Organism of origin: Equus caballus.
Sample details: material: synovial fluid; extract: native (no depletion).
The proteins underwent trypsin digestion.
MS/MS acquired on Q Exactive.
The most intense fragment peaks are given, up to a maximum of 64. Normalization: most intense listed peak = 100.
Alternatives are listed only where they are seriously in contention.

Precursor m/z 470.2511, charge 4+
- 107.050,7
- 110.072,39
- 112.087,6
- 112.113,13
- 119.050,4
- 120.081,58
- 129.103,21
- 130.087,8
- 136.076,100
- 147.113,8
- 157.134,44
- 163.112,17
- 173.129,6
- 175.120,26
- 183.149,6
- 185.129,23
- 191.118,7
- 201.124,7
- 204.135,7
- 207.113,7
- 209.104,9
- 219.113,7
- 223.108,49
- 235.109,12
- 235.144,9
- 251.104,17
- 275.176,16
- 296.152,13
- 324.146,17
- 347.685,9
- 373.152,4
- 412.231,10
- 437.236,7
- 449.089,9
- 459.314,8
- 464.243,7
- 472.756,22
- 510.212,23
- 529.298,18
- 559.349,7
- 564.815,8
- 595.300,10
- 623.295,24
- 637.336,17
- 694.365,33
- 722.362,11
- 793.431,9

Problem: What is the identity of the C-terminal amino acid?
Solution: The residue is lysine (K).

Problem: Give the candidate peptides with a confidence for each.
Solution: HWADLVLSYVGPQHAGK
Estimated probability: 99%

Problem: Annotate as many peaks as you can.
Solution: 136.076 [imm(Y)], 223.108 [int. SY-CO], 110.072 [imm(H)], 694.365 [y7], 623.295 [b5], 510.212 [b4], 129.103 [y1-H2O], 637.336 [y6], 324.146 [b2], 251.104 [int. SY], 296.152 [a2], 722.362 [b6], 595.300 [a5], 412.231 [y4], 793.431 [y8], 209.104 [int. HA], 347.685 [y7²⁺], 130.087 [y1-NH3], 147.113 [y1], 201.124 [int. LS], 204.135 [y2], 173.129 [int. LS-CO], 373.152 [int. WAD]

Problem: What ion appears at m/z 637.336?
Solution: Peak m/z 637.336 -> y6: the last 6 residues (PQHAGK), charge 1+.

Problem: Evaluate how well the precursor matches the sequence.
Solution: The calculated m/z equals 470.2469; accordingly, the error equals +9.0 ppm.

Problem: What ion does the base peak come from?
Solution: m/z 136.076 is imm(Y): the immonium ion of tyrosine.

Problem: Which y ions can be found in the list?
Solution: y1, y2, y4, y6, y7 and y8.